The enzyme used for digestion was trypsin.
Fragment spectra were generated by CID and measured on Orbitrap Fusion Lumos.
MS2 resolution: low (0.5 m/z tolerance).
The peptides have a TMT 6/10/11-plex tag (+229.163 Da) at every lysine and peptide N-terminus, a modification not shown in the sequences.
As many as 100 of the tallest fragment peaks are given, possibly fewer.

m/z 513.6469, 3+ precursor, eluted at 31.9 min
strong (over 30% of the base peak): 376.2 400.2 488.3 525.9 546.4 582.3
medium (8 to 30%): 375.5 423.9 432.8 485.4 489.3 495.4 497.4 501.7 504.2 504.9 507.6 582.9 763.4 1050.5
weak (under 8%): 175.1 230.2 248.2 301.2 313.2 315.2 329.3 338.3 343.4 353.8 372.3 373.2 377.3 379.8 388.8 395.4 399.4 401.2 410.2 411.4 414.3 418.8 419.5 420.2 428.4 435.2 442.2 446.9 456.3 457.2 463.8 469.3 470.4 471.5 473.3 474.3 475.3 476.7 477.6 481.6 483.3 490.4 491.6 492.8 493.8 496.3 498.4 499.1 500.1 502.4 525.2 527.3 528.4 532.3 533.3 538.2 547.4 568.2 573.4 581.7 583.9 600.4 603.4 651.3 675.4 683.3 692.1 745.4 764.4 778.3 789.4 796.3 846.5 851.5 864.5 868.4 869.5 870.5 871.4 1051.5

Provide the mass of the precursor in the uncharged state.
The expression (m/z − 1.00728) × 3 evaluates to 1537.919 Da.

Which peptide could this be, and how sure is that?
AVISYTEGLK [confident, 99%]

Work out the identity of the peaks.
301.2 b_1, 376.2 y_1, 377.3 y_1 13C, 388.8 y_5^2, 400.2 b_2, 401.2 b_2 13C, 423.9 b_6-H2O^2, 432.8 b_6^2, 485.4 a_3, 488.3 b_7-H2O^2, 489.3 y_2, 490.4 y_2 13C, 497.4 b_7^2, 504.9 y_7-H2O^2, 507.6 parent-H2O^3, 525.9 b_8^2, 546.4 y_3, 547.4 y_3 13C, 582.3 b_9^2 or b_4-H2O, 600.4 b_4, 675.4 y_4, 763.4 b_5, 764.4 b_5 13C, 864.5 b_6, 1050.5 b_8, 1051.5 b_8 13C

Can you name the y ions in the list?
y1, y2, y3, y4 and y5.

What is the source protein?
Tetratricopeptide repeat protein 4 (TTC4, O95801), residues 98 to 107.

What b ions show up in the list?
b1, b2, b4, b5, b6, b7 and b8.

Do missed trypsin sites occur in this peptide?
None present.